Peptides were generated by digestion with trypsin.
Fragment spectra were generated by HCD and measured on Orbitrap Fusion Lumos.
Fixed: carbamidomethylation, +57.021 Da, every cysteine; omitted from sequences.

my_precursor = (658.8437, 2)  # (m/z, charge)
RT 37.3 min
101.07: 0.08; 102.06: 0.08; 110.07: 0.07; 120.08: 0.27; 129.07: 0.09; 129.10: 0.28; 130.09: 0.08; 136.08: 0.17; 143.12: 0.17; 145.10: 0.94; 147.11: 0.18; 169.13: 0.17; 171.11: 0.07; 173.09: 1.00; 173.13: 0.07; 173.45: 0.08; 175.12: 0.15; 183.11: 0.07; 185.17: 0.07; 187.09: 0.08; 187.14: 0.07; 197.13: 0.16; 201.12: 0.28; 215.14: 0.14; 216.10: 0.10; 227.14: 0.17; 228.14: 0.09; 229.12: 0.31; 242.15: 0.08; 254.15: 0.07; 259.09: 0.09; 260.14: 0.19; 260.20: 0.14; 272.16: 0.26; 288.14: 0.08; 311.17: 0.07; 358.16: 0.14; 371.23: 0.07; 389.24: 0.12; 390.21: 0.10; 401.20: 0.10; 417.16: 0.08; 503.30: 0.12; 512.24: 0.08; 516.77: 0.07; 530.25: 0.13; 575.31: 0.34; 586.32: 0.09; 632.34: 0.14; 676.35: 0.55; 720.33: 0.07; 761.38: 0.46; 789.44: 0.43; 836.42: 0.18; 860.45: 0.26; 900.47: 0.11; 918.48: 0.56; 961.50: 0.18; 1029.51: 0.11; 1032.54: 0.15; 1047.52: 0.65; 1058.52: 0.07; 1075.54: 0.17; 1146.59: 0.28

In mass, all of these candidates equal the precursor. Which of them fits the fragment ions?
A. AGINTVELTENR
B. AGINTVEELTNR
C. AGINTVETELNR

Best fit: B
Matching b and y ions: 8 for A, 10 for B and 8 for C.

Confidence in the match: 99%
Ions assigned: a2 = 101.07, imm(E) = 102.06, b2 = 129.07, y1 = 175.12, b3 = 242.15, y3 = 390.21, y4 = 503.30, y5 = 632.34, y6 = 761.38, y7 = 860.45, y8 = 961.50, y9-NH3 = 1058.52, y9 = 1075.54